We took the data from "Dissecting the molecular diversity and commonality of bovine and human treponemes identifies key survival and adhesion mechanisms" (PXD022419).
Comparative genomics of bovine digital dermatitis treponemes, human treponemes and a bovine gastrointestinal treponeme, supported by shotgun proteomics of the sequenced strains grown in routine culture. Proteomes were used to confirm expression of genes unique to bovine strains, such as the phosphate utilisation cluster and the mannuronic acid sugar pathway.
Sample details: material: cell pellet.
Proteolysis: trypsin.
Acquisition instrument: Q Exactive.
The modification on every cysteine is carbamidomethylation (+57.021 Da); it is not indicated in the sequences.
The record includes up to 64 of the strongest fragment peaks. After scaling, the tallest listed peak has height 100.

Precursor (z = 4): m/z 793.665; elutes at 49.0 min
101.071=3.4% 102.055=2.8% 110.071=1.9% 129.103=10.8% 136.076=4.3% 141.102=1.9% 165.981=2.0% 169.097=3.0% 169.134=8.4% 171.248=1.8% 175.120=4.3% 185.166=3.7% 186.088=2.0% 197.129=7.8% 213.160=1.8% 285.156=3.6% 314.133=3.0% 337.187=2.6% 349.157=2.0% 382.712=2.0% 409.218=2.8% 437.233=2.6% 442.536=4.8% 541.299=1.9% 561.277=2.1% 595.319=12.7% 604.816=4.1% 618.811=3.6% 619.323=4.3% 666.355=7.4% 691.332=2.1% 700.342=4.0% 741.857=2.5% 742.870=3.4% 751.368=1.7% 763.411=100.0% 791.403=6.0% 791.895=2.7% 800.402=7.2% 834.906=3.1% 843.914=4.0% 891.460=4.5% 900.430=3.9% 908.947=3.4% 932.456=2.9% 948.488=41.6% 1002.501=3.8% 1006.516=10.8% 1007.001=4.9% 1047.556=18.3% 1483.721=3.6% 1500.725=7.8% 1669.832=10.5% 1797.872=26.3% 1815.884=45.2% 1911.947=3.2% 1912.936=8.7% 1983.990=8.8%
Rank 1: KTEVTTEVNPHYTVSEPVIVGQPASVYAR (99%)
Modified residues: none; Calculated mass: 3170.6248 Da; Bond coverage: 17 of 28; Source protein: Ig-like domain-containing protein (HMPREF9195_00510, A0AA87TFS6); Order not fixed by the main ion series: K1-N9, P10-H11, S25-V26, Y27-A28
Peak labels: 175.120 -> y1 | 409.218 -> y3 | 595.319 -> y5 | 666.355 -> y6 | 763.411 -> y7 | 891.460 -> y8 | 948.488 -> y9 | 1047.556 -> y10 | 1002.501 -> b9 | 618.811 -> b11++ | 700.342 -> b12++ | 1500.725 -> b13 | 800.402 -> b14++ | 843.914 -> b15++ | 1815.884 -> b16 | 1912.936 -> b17 | 1006.516 -> b18++ | 437.233 -> y8-H2O++ | 541.299 -> b5-H2O | 691.332 -> b12-H2O++ | 1483.721 -> b13-NH3 | 741.857 -> b13-H2O++ | 791.403 -> b14-H2O++ | 791.895 -> b14-NH3++ | 1669.832 -> b15-NH3 | 834.906 -> b15-H2O++ | 1797.872 -> b16-H2O | 141.102 -> internal PA-CO | 169.097 -> internal PA | 169.134 -> internal PV-CO | 185.166 -> internal VI-CO | 186.088 -> internal GQ | 197.129 -> internal PV | 213.160 -> internal VI | 285.156 -> internal VGQ | 314.133 -> internal SEP | 101.071 -> Imm-Q | 102.055 -> Imm-E | 110.071 -> Imm-H | 136.076 -> Imm-Y